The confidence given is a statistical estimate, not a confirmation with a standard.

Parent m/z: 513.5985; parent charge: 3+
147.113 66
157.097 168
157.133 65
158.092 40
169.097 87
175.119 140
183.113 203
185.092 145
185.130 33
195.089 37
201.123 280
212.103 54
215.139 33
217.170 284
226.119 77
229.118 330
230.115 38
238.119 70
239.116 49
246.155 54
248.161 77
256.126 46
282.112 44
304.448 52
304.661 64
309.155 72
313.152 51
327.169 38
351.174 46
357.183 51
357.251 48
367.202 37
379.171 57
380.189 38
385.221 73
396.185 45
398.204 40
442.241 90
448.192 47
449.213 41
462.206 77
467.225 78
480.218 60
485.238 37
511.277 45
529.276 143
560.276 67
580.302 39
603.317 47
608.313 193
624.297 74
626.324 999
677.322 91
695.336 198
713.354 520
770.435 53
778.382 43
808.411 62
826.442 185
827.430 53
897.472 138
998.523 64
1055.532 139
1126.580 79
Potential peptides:
1. LDSPAGTALSPSGHTK: 99%
Theoretical neutral mass: 1537.7736 Da; Intensity explained: 72%; Cleavages seen: 13 of 15; Protein match: Pyrroline-5-carboxylate reductase 1, mitochondrial (PYCR1, P32322); Protein positions: 292-307; Organism: Homo sapiens
Peak identities:
147.113 y(1)
248.161 y(2)
385.221 y(3)
442.241 y(4)
529.276 y(5)
626.324 y(6)
357.183 y(7) 2+
897.472 y(9)
998.523 y(10)
1055.532 y(11)
1126.580 y(12)
229.118 b(2)
713.354 b(8)
826.442 b(9)
367.202 y(3)-H2O
608.313 y(6)-H2O
304.661 y(6)-H2O 2+
603.317 y(13)-H2O 2+
624.297 b(7)-H2O
695.336 b(8)-H2O
808.411 b(9)-H2O
201.123 a(2)
157.097 int SP-CO
157.133 int AL-CO
169.097 int PA
185.092 int SP
185.130 int AL
195.089 int GH
212.103 int AGT-H2O
226.119 int PAG
230.115 int AGT
239.116 int HT
313.152 int SPAG
327.169 int PAGT
379.171 int PSGH
398.204 int PAGTA
480.218 int PSGHT

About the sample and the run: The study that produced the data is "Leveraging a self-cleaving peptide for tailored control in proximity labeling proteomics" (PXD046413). Origin (species): Homo sapiens. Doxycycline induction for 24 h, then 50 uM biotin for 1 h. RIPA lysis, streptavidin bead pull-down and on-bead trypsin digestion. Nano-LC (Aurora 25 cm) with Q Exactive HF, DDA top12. The sample: material: cells; extract: streptavidin pull-down of biotinylated proteins. For digestion, trypsin was used. Instrument for these spectra: Q Exactive HF. Fragment m/z values are singly charged equivalents where a charge could be assigned, and as recorded otherwise.